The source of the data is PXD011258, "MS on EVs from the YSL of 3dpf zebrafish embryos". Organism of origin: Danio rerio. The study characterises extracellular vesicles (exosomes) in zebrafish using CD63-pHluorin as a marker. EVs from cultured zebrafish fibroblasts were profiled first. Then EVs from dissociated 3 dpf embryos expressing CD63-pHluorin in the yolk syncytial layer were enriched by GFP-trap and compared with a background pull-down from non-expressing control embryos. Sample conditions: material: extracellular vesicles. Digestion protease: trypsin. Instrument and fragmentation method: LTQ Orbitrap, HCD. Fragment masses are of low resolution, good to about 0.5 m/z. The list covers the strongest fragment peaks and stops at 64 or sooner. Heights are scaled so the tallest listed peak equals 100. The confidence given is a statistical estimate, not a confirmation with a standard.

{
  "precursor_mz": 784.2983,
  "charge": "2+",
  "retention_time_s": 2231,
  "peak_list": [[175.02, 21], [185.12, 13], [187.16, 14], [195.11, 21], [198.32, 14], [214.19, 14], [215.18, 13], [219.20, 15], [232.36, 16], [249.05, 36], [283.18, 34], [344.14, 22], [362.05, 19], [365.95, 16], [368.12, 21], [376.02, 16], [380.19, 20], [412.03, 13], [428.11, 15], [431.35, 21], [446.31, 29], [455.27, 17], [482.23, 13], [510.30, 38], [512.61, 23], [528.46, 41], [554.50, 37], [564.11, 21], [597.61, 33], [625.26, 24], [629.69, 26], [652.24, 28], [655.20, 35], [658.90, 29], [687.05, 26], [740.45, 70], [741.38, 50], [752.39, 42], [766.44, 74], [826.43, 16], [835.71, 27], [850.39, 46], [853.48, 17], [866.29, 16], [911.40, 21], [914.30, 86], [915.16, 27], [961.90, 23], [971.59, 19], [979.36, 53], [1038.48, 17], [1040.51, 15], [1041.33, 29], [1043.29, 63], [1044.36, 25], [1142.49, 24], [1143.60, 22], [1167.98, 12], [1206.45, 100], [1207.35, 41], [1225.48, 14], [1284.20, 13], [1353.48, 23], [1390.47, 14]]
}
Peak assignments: y1 +R = 175.02; y2 +G = 232.36; y4 +MM(ox) = 510.30; y5 +D = 625.26; y7 +C(cam)E = 914.30; y8 +E = 1043.29; y9 +Y = 1206.45; y10 +M(ox) = 1353.48; y2-H2O = 214.19; b3-H2O = 344.14; b8-H2O = 1040.51; a2 = 187.16; b3 or y3-NH3 = 362.05; y7 iso1 = 915.16; y8 iso1 = 1044.36; y9 iso1 = 1207.35
Sequence: ITM(ox)YEC(cam)EDMM(ox)GR
Probability: 0.55
Other possibilities: ITM(ox)YEC(cam)EDM(ox)MGR (0.45)
From protein: Beta-crystallin A2 (cryba2a, Q6IQU2) | Taxon: Danio rerio